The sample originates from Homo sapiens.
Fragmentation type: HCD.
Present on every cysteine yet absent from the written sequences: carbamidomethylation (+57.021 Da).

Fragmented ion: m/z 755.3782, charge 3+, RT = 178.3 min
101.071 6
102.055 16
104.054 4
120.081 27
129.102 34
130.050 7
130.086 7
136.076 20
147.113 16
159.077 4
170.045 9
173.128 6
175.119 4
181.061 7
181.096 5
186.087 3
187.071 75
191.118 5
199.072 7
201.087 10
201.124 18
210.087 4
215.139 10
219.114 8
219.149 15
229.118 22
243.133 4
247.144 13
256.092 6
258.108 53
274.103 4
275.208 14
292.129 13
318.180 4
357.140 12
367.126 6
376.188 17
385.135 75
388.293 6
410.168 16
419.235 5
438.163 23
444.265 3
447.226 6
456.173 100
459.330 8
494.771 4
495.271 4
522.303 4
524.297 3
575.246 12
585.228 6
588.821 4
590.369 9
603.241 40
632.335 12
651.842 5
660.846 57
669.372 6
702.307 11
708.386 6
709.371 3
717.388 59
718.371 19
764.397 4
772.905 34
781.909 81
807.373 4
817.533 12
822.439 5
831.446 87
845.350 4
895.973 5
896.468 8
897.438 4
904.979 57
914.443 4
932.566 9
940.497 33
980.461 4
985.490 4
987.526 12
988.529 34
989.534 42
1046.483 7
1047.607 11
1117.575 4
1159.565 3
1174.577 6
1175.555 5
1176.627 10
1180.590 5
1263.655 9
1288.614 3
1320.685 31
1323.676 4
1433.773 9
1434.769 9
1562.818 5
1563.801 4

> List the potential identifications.
(pyro)-QSGEAFVELGSEDDVKMALKK (0.99)

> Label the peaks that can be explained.
147.113,y1+
275.208,y2+
388.293,y3+
459.330,y4+
590.369,y5+
817.533,y7+
932.566,y8+
524.297,y9++
1176.627,y10+
588.821,y10++
1263.655,y11+
632.335,y11++
1320.685,y12+
660.846,y12++
1433.773,y13+
717.388,y13++
1562.818,y14+
781.909,y14++
831.446,y15++
904.979,y16++
940.497,y17++
718.371,y20+++
199.072,b2+
256.092,b3+
385.135,b4+
456.173,b5+
603.241,b6+
702.307,b7+
129.102,y1-H2O+
130.086,y1-NH3+
651.842,y12-H2O++
708.386,y13-H2O++
772.905,y14-H2O++
822.439,y15-H2O++
895.973,y16-H2O++
896.468,y16-NH3++
181.061,b2-H2O+
367.126,b4-H2O+
438.163,b5-H2O+
585.228,b6-H2O+
357.140,a4+
575.246,a6+
159.077,GE-CO internal
187.071,GE internal
191.118,AF-CO internal
201.087,EA internal
201.124,VE-CO internal
215.139,EL-CO internal
219.114,AF internal
219.149,FV-CO internal
229.118,VE internal
243.133,EL internal
247.144,FV internal
258.108,GEA internal
274.103,SGE internal
318.180,AFV internal
376.188,FVE internal
444.265,KMAL internal
447.226,EAFV internal
101.071,Q immonium
102.055,E immonium
104.054,M immonium
120.081,F immonium
1434.769,y13+ isotope